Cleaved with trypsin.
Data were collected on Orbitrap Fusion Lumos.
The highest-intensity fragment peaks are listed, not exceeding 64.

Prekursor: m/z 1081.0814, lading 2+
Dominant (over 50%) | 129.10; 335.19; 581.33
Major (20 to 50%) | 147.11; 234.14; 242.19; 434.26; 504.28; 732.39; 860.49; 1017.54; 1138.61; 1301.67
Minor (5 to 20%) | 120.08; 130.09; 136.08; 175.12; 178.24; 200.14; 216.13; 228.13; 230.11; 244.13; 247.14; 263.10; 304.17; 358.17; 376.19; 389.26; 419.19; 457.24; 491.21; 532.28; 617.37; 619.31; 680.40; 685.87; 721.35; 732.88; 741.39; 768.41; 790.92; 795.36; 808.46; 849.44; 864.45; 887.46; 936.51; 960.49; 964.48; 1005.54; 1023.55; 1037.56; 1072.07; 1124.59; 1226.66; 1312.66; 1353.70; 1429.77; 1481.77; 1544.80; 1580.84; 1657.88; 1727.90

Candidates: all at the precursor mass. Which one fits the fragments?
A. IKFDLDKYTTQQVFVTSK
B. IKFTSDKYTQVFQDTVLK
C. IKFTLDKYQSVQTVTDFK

A - IKFDLDKYTTQQVFVTSK.

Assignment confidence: firm
What each peak is: 147.11 is y1, 234.14 is y2, 335.19 is y3, 434.26 is y4, 581.33 is y5, 680.40 is y6, 808.46 is y7, 936.51 is y8, 1037.56 is y9, 1138.61 is y10, 1301.67 is y11, 1429.77 is y12, 1544.80 is y13, 1657.88 is y14, 960.49 is y16(2+), 242.19 is b2, 389.26 is b3, 504.28 is b4, 617.37 is b5, 732.39 is b6, 860.49 is b7, 1023.55 is b8, 1124.59 is b9, 1353.70 is b11, 1481.77 is b12, 741.39 is b12(2+), 1580.84 is b13, 790.92 is b13(2+), 1727.90 is b14, 864.45 is b14(2+), 129.10 is y1-18, 130.09 is y1-17, 216.13 is y2-18, 1005.54 is b8-18, 732.88 is b12-17(2+), 1072.07 is prec-18(2+), 200.14 is int QV-28, 228.13 is int QV, 230.11 is int TQ, 244.13 is int DK, 247.14 is int VF, 263.10 is int FD, 358.17 is int TQQ, 376.19 is int FDL, 457.24 is int TQQV, 491.21 is int FDLD, 120.08 is imm F, 136.08 is imm Y